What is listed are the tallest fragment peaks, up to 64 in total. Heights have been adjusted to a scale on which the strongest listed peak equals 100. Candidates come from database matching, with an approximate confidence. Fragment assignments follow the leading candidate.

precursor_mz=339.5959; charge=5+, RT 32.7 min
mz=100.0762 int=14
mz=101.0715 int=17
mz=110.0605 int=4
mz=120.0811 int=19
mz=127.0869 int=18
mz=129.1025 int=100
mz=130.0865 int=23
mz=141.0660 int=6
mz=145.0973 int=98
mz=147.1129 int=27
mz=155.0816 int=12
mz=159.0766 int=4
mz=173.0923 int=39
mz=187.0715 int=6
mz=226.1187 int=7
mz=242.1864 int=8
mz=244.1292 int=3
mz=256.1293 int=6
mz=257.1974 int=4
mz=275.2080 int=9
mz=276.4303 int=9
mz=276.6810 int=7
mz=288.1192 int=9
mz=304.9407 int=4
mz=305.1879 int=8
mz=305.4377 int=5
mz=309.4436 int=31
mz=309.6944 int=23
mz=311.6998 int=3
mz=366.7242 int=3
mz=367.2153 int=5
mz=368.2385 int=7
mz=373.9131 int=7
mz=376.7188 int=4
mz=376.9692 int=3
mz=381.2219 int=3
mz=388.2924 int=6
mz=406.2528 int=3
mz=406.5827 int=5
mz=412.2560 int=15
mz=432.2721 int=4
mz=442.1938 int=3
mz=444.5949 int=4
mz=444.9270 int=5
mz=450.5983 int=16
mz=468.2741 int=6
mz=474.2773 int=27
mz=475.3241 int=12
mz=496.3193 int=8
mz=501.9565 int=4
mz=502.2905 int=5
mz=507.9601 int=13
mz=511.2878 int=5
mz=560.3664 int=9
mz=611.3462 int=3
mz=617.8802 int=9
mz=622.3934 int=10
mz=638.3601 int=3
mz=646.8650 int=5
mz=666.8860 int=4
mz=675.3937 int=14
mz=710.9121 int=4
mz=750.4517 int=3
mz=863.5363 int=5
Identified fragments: 147.1129 [y1+ +K], 275.2080 [y2+ +K], 388.2924 [y3+ +L], 475.3241 [y4+ +S], 622.3934 [y5+ +F], 311.6998 [y5++], 750.4517 [y6+ +Q], 863.5363 [y7+ +L], 432.2721 [y7++], 496.3193 [y8++ +K], 560.3664 [y9++ +K], 373.9131 [y9+++], 617.8802 [y10++ +D], 412.2560 [y10+++], 675.3937 [y11++ +D], 450.5983 [y11+++], 710.9121 [y12++ +A], 474.2773 [y12+++], 507.9601 [y13+++ +T], 173.0923 [b2+ +TA], 129.1025 [y1-H2O+], 130.0865 [y1-NH3+], 257.1974 [y2-H2O+], 366.7242 [y6-H2O++], 367.2153 [y6-NH3++], 666.8860 [y11-NH3++], 155.0816 [b2-H2O+], 256.1293 [b3-H2O+], 442.1938 [b5-H2O+], 145.0973 [a2+], 159.0766 [internal AD-CO], 187.0715 [internal AD], 242.1864 [internal KL], 244.1292 [internal DK], 288.1192 [internal TAD], 101.0715 [imm. Q], 120.0811 [imm. F]
Likeliest peptide: TATADDKKLQFSLKK (0.99)
Modified residues: none; Precursor mass error: +1.2 ppm; Matched intensity: 74%; Cleavages seen: 13 of 14; Protein match: Transcription factor BTF3 (BTF3, P20290); Measured neutral mass: 1692.943 Da

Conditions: Taxon: Homo sapiens. Sample conditions: strain: K562; material: cytoplasmic fraction; extract: total protein; method: nanoLC-MS/MS Q Exactive Plus, data-dependent. Protein cleavage by trypsin. The experiment used HCD for fragmentation.